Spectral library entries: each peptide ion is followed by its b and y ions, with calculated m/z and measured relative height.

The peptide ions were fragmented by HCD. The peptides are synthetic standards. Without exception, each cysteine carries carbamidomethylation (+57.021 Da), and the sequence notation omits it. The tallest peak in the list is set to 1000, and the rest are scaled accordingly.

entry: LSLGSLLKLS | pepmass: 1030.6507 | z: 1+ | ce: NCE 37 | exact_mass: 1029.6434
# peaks
(201.123,1000) b2+
(219.134,78) y2+
(314.207,412) b3+
(347.229,627) y3+
(371.229,863) b4+
(458.261,843) b5+
(460.313,177) y4+
(571.345,333) b6+
(573.397,39) y5+
(684.429,98) b7+
(812.524,118) b8+
(925.608,314) b9+
$$$$

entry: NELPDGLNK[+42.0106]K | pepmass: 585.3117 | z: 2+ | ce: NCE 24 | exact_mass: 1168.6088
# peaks
(244.093,410) b2+
(357.177,380) b3+
(407.227,150) y7++
(431.261,20) y3+
(463.769,140) y8++
(601.367,50) y5+
(716.394,30) y6+
(813.446,1000) y7+
(926.531,160) y8+
$$$$

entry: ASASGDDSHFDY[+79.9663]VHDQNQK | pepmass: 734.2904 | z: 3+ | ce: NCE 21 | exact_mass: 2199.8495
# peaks
(159.076,164) b2+
(317.146,123) b4+
(385.183,68) y6++
(517.273,55) y4+
(556.232,68) y8++
(632.300,68) y5+
(667.222,55) b12++
(785.286,82) b14++
(799.325,192) y12++
(842.799,151) b15++
(856.839,192) y13++
(914.352,178) y14++
(942.863,781) y15++
(986.379,1000) y16++
(1021.897,685) y17++
(1027.879,68) b18++
(1065.413,110) y18++
$$$$

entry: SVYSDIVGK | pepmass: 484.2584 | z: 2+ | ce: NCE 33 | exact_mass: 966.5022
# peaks
(147.113,150) y1+
(187.108,350) b2+
(204.134,300) y2+
(303.203,370) y3+
(350.171,20) b3+
(391.208,30) y7++
(416.287,130) y4+
(531.314,140) y5+
(618.346,420) y6+
(764.383,20) b7+
(781.409,1000) y7+
$$$$

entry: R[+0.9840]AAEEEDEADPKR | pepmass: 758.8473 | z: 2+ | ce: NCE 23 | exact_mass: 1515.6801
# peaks
(175.119,100) y1+
(229.130,150) b2+
(300.167,90) b3+
(400.267,1000) y3+
(429.209,70) b4+
(515.294,90) y4+
(544.746,10) y9++
(558.252,40) b5+
(586.331,70) y5+
(609.268,50) y10++
(644.786,180) y11++
(680.305,520) y12++
(687.294,40) b6+
(715.373,140) y6+
(802.321,60) b7+
(830.400,120) y7+
(931.364,20) b8+
(959.443,140) y8+
(1088.485,150) y9+
(1117.428,350) b10+
(1217.528,110) y10+
(1288.565,160) y11+
(1359.602,20) y12+
$$$$

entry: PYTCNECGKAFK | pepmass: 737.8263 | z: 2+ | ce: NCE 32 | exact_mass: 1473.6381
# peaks
(147.113,240) y1+
(261.123,520) b2+
(294.181,330) y2+
(362.171,290) b3+
(365.218,290) y3+
(550.335,80) y5+
(557.244,90) y9++
(591.239,190) b10++
(607.768,400) y10++
(689.300,370) y11++
(710.365,270) y6+
(765.287,60) b6+
(839.408,140) y7+
(953.451,340) y8+
(1110.434,90) b9+
(1113.482,420) y9+
(1181.471,70) b10+
(1214.529,1000) y10+
(1377.593,270) y11+
$$$$